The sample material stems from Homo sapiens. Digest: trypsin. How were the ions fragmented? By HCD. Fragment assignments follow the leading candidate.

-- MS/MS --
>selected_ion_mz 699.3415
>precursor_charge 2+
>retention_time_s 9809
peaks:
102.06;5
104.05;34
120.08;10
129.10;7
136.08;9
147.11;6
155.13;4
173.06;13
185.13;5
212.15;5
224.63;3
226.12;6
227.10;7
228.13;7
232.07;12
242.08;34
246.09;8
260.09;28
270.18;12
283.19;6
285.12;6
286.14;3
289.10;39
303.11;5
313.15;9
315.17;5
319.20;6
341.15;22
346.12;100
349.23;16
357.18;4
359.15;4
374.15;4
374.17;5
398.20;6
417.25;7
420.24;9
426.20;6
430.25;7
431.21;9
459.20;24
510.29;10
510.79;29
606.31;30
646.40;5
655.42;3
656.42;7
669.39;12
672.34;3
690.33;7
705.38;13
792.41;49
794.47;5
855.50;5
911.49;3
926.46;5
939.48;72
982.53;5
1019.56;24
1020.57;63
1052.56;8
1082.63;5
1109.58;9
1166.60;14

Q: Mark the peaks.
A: 102.06 imm. E, 104.05 imm. M, 120.08 imm. F, 129.10 y1-H2O, 147.11 y1, 228.13 int. GGL, 232.07 b2, 246.09 int. MGG, 286.14 int. VGE, 289.10 b3, 319.20 y3, 346.12 b4, 420.24 y4, 431.21 a5, 459.20 b5, 606.31 y6, 690.33 p-H2O 2+, 705.38 y7, 792.41 y8, 939.48 y9, 1052.56 y10, 1109.58 y11, 1166.60 y12

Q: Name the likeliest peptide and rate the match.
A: [Carbamyl]-GMGGLFSVGETTAK
How sure: 0.99
Alternatives: none

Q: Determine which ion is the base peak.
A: What appears at m/z 346.12 is b4, namely the first 4 residues (GMGG), charge 1+.

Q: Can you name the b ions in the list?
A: b2, b3, b4 and b5.

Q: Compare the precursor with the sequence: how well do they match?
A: The error is +2.0 ppm relative to the theoretical m/z of 699.3401.

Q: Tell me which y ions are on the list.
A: y1, y3, y4, y6, y7, y8, y9, y10, y11 and y12.